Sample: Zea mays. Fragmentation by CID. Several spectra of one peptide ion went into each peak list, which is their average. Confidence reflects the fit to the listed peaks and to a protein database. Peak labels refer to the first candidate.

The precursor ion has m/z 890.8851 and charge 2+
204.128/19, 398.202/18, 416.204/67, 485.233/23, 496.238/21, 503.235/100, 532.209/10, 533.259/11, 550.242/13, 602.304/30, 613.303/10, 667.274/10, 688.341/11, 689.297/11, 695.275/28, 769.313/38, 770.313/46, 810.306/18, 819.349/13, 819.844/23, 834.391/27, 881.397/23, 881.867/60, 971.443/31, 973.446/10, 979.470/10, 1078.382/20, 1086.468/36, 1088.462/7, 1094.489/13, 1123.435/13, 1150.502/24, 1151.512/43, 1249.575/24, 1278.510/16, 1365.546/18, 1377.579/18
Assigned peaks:
- y2, 204.13
- y4, 416.20
- y5, 503.24
- y6, 602.30
- y8, 834.39
- y9, 971.44
- y10, 1086.47
- y12, 1377.58
- y12++, 689.30
- y13++, 769.31
- b5, 532.21
- b6, 695.28
- b7, 810.31
- b9, 1078.38
- b11, 1278.51
- b12, 1365.55
- y4-H2O, 398.20
- y5-H2O, 485.23
- a6, 667.27
- precursor-H2O++, 881.87
Best hit: GSVC(+57.02)QYDHMTVSPDGK
Confidence: firm, 99%
Modified residues: carbamidomethylation on C4
Monoisotopic mass: 1779.7556 Da
Intensity explained: 66%
Cleavages seen: 11 of 15
Stretches of unproven order: G1-V3, P13-D14, G15-K16